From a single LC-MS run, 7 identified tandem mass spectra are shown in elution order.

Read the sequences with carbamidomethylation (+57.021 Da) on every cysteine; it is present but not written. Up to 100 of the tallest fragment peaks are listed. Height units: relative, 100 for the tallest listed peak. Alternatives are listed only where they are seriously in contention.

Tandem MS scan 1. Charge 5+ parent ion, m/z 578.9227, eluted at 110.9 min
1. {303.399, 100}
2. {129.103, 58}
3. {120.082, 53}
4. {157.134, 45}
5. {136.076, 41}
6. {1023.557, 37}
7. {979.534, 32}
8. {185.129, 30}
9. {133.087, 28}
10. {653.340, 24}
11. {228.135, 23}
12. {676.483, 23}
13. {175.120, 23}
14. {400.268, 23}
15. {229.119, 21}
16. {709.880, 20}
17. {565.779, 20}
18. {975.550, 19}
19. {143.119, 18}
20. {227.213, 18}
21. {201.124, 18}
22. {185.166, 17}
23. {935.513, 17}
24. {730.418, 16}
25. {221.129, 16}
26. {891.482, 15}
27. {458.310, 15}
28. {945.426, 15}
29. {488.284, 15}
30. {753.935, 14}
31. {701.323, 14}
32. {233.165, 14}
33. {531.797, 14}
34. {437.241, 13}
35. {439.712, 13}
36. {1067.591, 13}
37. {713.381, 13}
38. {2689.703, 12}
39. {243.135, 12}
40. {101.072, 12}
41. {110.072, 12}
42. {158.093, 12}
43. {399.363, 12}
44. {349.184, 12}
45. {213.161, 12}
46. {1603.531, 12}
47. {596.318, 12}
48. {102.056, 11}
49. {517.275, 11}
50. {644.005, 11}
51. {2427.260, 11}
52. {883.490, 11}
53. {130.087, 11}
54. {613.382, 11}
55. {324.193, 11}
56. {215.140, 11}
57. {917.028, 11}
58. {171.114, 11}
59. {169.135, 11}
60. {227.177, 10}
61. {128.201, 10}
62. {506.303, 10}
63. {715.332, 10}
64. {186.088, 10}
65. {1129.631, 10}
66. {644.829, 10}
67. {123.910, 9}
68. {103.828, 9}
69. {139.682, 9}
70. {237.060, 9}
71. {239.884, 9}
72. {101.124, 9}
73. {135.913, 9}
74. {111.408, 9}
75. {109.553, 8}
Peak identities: imm(Q) (101.07); imm(E) (102.06); imm(H) (110.07); imm(Y) (136.08); a2 (157.13); y1-NH3 (158.09); y1 (175.12); b2 (185.13); y3 (400.27); y8(2+) (488.28); y9(2+) (531.80); y10(2+) (596.32); y5 (613.38); y11-NH3(2+) (644.83); y11(2+) (653.34); y12(2+) (709.88); y8 (975.55); b10 (1129.63)
Proposed sequence: ALNTELKPVYLEVINESPQHNVPKR with an M+2 precursor
Est. probability: 90%
Monoisotopic mass: 2887.5556 Da
Share of listed intensity explained: 26%
Source protein: BolA-like protein DDB_G0274169 (CG13621, Q9VC53)

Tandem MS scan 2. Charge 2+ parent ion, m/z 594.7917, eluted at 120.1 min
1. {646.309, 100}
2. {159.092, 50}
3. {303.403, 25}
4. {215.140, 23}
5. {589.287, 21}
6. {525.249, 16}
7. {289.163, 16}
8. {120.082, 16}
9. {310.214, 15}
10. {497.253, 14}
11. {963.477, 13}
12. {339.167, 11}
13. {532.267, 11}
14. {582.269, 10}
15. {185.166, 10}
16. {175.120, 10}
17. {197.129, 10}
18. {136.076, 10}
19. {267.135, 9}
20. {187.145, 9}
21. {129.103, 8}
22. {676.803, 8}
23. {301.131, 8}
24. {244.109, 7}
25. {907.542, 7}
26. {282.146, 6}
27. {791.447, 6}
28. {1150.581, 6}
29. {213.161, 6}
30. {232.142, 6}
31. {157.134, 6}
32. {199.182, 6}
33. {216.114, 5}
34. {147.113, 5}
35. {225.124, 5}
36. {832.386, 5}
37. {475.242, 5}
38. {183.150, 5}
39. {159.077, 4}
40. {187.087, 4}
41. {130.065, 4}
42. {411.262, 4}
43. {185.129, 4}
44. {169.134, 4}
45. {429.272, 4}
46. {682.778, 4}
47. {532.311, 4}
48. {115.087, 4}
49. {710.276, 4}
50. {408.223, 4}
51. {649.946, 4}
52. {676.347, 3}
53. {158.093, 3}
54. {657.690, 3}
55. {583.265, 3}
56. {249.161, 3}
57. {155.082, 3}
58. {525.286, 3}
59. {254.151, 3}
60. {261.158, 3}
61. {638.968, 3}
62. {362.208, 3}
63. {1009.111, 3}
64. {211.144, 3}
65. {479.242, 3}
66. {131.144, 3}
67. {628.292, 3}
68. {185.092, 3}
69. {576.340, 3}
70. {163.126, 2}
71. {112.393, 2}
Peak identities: y1-NH3 (158.09); imm(W) (159.09); y1 (175.12); internal-GW-CO (216.11); b2-NH3 (225.12); y2 (232.14); internal-GW (244.11); b3-NH3 (282.15); y3 (289.16); internal-GGW (301.13); b4-NH3 (339.17); y4 (475.24); b5-NH3 (525.25); y5 (532.27); b6-NH3 (582.27); y6 (589.29); y7 (646.31); y8 (832.39)
Proposed sequence: QLGGWGGGWGGR with an M+1 precursor
Est. probability: 98%
Monoisotopic mass: 1186.5632 Da
Share of listed intensity explained: 48%
Source protein: GEO08372p1 (CG7738, A1Z8H0)

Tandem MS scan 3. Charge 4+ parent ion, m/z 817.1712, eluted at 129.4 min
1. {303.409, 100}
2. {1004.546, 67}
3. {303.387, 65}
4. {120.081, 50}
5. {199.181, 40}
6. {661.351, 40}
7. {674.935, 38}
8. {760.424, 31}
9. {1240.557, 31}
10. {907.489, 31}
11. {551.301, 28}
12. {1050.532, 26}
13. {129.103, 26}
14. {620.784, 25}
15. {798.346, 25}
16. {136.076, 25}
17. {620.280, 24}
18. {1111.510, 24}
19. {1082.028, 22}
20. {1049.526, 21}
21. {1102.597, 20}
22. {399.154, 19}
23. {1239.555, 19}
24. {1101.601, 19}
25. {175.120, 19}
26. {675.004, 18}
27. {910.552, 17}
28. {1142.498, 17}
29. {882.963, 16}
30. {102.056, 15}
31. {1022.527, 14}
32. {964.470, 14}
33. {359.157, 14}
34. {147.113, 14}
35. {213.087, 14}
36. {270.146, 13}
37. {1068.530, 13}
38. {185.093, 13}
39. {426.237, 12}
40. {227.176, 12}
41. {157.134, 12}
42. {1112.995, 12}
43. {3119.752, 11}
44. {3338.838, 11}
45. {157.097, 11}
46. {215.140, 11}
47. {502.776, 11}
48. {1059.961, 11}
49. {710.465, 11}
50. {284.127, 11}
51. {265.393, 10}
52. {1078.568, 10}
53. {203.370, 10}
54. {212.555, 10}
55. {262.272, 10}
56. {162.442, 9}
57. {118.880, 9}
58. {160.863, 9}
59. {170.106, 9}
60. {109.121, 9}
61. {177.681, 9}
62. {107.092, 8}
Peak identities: imm(E) (102.06); imm(F) (120.08); y1-H2O (129.10); y1 (147.11); a2 (157.10); b2 (185.09); internal-APD (284.13); internal-PDAD (399.15); b4 (426.24); y9(2+) (502.78); y10(2+) (551.30); y6 (661.35); y7 (760.42); b15(2+) (882.96); y8 (907.49); y9 (1004.55); b19(2+) (1082.03); y10 (1101.60); y10 iso1 (1102.60)
Proposed sequence: SPLQHELFDKFLTHAPDADPPFVGQDTLK with an M+2 precursor
Est. probability: 90%
Monoisotopic mass: 3262.6299 Da
Share of listed intensity explained: 36%
Source protein: Polymerase (DNA-directed), delta interacting protein 2, isoform B (POLDIP2, Q8IPQ6)

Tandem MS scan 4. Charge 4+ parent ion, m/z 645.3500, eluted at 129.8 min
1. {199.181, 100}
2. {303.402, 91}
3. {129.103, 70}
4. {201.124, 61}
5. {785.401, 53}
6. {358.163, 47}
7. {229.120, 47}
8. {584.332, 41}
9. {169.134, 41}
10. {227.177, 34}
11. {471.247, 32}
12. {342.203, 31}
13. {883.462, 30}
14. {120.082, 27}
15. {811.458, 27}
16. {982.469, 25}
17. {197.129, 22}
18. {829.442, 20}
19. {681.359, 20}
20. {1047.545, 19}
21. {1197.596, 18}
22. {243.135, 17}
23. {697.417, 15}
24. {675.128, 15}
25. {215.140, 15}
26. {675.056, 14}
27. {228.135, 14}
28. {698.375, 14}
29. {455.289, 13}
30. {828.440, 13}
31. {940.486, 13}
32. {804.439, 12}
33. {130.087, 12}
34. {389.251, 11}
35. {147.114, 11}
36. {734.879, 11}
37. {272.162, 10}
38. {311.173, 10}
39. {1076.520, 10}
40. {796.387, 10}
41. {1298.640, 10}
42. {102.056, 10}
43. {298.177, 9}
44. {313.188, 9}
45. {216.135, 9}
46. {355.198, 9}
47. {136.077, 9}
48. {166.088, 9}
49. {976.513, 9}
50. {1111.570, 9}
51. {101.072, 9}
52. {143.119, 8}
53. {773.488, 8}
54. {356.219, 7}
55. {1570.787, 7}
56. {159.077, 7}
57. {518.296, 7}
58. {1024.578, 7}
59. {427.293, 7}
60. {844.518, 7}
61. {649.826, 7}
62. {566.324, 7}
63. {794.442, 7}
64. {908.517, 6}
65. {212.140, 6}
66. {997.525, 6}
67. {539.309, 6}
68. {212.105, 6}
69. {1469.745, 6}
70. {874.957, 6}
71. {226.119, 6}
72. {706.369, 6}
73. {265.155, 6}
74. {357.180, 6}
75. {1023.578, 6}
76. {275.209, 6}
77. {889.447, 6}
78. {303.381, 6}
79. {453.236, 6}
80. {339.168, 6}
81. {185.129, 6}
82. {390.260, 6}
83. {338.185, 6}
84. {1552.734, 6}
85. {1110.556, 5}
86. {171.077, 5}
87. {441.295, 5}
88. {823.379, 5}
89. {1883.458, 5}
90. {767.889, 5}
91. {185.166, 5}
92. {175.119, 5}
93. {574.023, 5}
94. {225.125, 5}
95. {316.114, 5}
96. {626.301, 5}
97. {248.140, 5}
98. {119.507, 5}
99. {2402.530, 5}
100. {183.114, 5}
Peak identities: imm(E) (102.06); y1-H2O (129.10); y1-NH3 (130.09); imm(Y) (136.08); y1 (147.11); a2 (199.18); b2 (227.18); internal-TGL (272.16); y2 (275.21); internal-PVT (298.18); internal-NPV (311.17); internal-EIN-H2O (339.17); b3 (342.20); internal-PVTG (355.20); internal-LEI (356.22); internal-EIN (357.18); internal-DLE (358.16); y3 (389.25); a4 (427.29); b4 (455.29); y11(3+) (471.25); y4 (518.30); b5-H2O (566.32); b5 (584.33); y10(2+) (649.83); y5 (681.36); b6 (697.42); y11(2+) (706.37); y12(2+) (734.88); y13(2+) (785.40); y6 (796.39); b7 (811.46); y15-NH3(2+) (874.96); y15(2+) (883.46); b8 (908.52); y16(2+) (940.49); y7 (982.47); y8 (1110.56); y9 (1197.60); y10 (1298.64)
Proposed sequence: IIDLEINPVTGLTSKWDYENKK with an M+2 precursor
Est. probability: 99%
Monoisotopic mass: 2575.3534 Da
Share of listed intensity explained: 52%
Source protein: Cytochrome c oxidase subunit 4 (COX4, Q9VIQ8)

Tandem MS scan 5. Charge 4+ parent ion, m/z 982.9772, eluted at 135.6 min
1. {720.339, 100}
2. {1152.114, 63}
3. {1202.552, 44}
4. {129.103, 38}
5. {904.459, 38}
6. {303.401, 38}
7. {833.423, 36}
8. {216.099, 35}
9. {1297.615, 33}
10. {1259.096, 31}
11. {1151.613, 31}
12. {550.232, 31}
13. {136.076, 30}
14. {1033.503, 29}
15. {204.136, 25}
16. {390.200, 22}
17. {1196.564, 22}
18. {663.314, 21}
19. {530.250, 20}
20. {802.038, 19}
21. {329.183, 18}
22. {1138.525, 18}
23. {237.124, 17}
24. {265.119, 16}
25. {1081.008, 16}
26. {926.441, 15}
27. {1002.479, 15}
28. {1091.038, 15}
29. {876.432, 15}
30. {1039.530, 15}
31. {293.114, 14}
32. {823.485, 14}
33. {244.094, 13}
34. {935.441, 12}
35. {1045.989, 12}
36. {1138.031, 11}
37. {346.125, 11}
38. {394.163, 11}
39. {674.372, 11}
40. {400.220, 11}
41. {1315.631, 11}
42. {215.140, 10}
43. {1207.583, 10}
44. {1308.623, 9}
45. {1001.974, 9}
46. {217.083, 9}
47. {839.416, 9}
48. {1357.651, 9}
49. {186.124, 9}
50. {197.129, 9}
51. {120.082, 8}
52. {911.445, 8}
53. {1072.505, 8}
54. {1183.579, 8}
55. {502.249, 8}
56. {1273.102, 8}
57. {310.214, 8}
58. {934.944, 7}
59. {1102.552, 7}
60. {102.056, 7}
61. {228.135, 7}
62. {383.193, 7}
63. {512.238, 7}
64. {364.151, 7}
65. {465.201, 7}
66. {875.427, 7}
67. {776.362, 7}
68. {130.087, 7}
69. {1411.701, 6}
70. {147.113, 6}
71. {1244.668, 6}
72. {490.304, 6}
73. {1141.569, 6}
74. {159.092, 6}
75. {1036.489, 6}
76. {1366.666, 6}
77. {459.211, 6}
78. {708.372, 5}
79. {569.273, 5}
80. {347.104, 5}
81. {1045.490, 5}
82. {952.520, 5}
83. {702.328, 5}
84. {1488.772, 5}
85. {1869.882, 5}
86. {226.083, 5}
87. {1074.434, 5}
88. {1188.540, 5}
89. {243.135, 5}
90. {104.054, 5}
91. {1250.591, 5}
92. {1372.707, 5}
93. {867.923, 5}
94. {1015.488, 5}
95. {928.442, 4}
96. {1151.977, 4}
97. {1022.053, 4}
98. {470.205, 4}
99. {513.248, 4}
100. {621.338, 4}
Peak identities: imm(E) (102.06); imm(F) (120.08); y1-H2O (129.10); y1-NH3 (130.09); imm(Y) (136.08); y1 (147.11); y2-H2O (186.12); internal-IT-H2O (197.13); y2 (204.14); internal-IT (215.14); internal-QD-CO (216.10); internal-VQ (228.14); internal-TY-CO (237.12); internal-EL (243.14); internal-QD (244.09); internal-TY (265.12); internal-YE (293.11); internal-CGE (347.10); internal-YEA (364.15); y4 (390.20); internal-TYE (394.16); internal-TYEA (465.20); b9(2+) (502.25); y5 (550.23); y6 (663.31); y7-H2O (702.33); y7 (720.34); b7 (776.36); b21(3+) (802.04); y8 (833.42); b15-H2O(2+) (839.42); b8 (875.43); b8 iso1 (876.43); y9 (904.46); b16(2+) (928.44); b17(2+) (1001.97); b17(2+) iso1 (1002.48); y10-H2O (1015.49); y10 (1033.50); b18(2+) (1045.49); b18(2+) iso1 (1045.99); b19-NH3(2+) (1072.51); b19(2+) (1081.01); b10 (1102.55); b20(2+) (1138.03); b20(2+) iso1 (1138.53); y11 (1196.56); b21(2+) (1202.55); b22-NH3(2+) (1250.59); b22(2+) (1259.10); y12 (1297.62); b23(2+) (1315.63); b24-NH3(2+) (1357.65)
Proposed sequence: SGYKPQDVQVVELHDCFSANELITYEALGLCGEGK with an M+2 precursor
Est. probability: 99%
Monoisotopic mass: 3925.8503 Da
Share of listed intensity explained: 65%
Source protein: propanoyl-CoA C-acyltransferase (Dmel\CG17597, Q9VJ44)

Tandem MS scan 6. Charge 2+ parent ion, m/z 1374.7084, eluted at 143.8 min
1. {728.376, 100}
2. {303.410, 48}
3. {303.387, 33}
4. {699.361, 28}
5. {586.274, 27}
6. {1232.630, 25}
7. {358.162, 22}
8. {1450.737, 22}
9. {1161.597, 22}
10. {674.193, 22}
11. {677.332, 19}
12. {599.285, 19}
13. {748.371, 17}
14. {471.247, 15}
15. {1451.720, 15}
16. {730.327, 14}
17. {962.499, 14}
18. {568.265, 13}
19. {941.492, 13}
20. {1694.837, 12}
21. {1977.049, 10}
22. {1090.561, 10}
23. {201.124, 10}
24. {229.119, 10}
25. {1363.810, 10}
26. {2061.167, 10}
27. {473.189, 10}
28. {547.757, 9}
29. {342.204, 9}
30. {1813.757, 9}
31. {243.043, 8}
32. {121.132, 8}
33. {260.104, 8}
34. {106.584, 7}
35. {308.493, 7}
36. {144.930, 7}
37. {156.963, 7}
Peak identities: internal-IDL (342.20); b3 (358.16); b4 (471.25); internal-EDID (473.19); b5-H2O (568.27); b5 (586.27); y6 (677.33); b6 (699.36); y7 (748.37); b8 (941.49); y9 (962.50); y10 (1090.56); y11 (1161.60); y12 (1232.63); y14 (1450.74)
Proposed sequence: LEDIDLIEINEAFAAQTLACADALK with an M+1 precursor
Est. probability: 95%
Next best: LEDIDLIEIN(+0.98)EAFAAQTLACADALK (5%)
Deamidation and a 13C precursor both add about 1 Da.
Monoisotopic mass: 2746.3735 Da
Share of listed intensity explained: 41%
Source protein: HL08109p (Acaa, Q9VL70)

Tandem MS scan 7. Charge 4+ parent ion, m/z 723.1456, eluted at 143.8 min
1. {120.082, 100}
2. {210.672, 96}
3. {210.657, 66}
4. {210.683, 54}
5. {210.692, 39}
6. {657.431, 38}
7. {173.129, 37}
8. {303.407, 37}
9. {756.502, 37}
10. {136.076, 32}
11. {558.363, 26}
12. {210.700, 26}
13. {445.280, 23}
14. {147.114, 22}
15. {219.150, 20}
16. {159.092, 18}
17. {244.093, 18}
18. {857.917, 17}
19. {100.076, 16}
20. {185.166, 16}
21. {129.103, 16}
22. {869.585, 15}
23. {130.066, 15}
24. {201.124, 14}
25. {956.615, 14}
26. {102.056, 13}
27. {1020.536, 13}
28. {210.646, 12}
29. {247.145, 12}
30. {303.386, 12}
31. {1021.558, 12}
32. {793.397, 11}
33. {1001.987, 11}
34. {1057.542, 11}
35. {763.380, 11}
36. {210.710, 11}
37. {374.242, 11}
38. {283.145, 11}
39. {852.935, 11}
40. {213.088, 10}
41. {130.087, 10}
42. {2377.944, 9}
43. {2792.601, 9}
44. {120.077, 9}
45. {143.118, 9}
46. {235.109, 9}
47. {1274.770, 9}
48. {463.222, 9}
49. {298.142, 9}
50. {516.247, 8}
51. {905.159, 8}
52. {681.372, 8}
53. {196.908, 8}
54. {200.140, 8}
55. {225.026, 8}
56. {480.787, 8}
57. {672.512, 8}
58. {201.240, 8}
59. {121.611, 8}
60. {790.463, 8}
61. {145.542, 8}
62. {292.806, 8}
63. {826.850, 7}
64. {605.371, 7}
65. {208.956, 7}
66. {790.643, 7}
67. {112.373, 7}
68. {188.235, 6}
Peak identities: imm(E) (102.06); imm(F) (120.08); y1-H2O (129.10); y1-NH3 (130.09); y1 (147.11); imm(W) (159.09); a3 (200.14); y3 (374.24); y4 (445.28); y5 (558.36); y6 (657.43); y7 (756.50); b14(2+) (793.40); b15(2+) (857.92); y8 (869.59); y9 (956.62); b10 (1057.54)
Proposed sequence: AGVRKEDVAMWEVNEAFSLVVLANIK with an M+1 precursor
Est. probability: 90%
Monoisotopic mass: 2887.5266 Da
Share of listed intensity explained: 32%
Source protein: Acetyl-CoA acetyltransferase 1, isoform A (Acat1, Q9W3N9)

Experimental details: Species of origin: Drosophila melanogaster. Protease: trypsin. Fragmentation method: HCD.